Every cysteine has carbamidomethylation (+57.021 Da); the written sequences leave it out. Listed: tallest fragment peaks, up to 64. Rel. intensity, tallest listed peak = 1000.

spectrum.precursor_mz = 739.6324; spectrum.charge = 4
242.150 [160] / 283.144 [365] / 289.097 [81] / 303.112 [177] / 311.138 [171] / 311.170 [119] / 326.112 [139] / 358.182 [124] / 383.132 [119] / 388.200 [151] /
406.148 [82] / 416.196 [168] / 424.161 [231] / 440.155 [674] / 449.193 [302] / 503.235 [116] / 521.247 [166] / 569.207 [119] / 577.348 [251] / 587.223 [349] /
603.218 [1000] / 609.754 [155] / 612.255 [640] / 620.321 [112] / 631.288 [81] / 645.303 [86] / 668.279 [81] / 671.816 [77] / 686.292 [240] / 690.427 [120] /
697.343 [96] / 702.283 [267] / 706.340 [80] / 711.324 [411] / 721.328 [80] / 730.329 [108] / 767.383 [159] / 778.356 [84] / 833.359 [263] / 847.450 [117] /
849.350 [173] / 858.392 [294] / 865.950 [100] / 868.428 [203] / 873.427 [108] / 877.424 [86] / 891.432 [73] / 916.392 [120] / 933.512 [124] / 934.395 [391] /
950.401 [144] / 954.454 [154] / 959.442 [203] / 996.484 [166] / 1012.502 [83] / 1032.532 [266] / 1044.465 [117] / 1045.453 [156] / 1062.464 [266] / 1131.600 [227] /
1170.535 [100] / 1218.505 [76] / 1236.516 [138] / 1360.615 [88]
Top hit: VHLNLINEYENSGDLIVGQSPSDSVKK - 0.90
Modified residues: none | Formula: C128H207N35O45 | Theoretical neutral mass: 2954.4985 Da | Precursor mass error: +0.7 ppm | Bonds covered: 7 of 26 | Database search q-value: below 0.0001 | Species: Ectocarpus siliculosus
Peak labels:
y10	1032.532
b5	577.348
y11	1131.600
b8	933.512
b6	690.427
y8	847.450
y17^2+	865.950

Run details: The sample under study is from Ectocarpus siliculosus. The sample: strain: Ec32; material: histones from isolated nuclei; extract: acid-extracted histones, SDS-PAGE gel band, protease digest. Cleaved with trypsin. Run on Q Exactive HF-X, fragmented with HCD.